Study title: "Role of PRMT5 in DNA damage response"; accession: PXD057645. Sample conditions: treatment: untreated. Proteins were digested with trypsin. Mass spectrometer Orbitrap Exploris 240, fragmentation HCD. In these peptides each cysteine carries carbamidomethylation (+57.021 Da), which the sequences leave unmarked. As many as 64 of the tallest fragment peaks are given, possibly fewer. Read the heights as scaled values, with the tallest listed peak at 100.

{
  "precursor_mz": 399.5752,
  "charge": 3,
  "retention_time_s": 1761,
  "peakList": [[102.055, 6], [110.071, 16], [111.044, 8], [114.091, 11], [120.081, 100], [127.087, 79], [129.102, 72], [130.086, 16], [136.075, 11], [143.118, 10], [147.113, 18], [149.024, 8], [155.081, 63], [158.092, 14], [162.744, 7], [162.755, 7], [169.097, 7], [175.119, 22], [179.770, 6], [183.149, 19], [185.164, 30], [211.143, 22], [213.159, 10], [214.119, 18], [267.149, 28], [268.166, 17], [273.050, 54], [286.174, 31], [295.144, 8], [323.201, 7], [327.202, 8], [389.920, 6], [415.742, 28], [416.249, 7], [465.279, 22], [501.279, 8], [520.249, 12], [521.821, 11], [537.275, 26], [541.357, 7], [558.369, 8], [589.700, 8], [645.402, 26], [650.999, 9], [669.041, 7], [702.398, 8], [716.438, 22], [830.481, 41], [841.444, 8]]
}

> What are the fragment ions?
a(2) = 127.087; y(1)-H2O = 129.102; b(2) = 155.081; y(8) = 830.481; y(8)^2 = 415.742; y(6) = 645.402; y(7) = 716.438; y(9)^2 = 465.279; y(1) = 147.113; b(3) = 268.166; y(1)-NH3 = 130.086; y(10)^2 = 521.821; y(5) = 558.369; internal LVN = 327.202; y(6)^2 = 323.201

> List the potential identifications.
GPLVNASLRAAK, 99%

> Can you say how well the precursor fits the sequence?
The computed m/z is 399.5752; the error is therefore +0.1 ppm.

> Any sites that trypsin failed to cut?
Count: 1. Location: after R9.

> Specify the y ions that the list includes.
y1, y5, y6, y7, y8, y9 and y10.